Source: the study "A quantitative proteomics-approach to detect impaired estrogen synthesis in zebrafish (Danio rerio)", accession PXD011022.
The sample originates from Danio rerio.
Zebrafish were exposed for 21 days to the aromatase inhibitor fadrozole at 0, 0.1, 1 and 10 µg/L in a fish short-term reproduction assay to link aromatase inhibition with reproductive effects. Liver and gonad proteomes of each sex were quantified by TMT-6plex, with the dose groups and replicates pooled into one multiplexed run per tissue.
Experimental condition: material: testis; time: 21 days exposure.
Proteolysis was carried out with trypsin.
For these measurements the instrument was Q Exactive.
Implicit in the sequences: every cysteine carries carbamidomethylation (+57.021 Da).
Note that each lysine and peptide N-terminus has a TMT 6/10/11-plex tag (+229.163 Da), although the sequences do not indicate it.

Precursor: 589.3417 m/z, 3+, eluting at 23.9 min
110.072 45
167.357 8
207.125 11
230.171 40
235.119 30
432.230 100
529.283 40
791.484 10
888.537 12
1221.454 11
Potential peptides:
1. SDPHIVPSITNK: fairly confident
Modified residues: only the fixed ones | Chemical formula: C73[13C]8H134N18[15N]2O23 | Calculated mass: 1765.0140 Da | Precursor error: -6.1 ppm | Matched intensity: 94% | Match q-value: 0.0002 | Species: Danio rerio | Measured neutral mass: 1765.003 Da | Residues whose order the peaks leave open: S1-D2, H4-V6, S8-K12
Fragment annotation:
- 791.484: y5
- 888.537: y6
- 432.230: b2
- 529.283: b3
- 207.125: int PH-CO
- 235.119: int PH
- 110.072: imm H
- 230.171: tag ion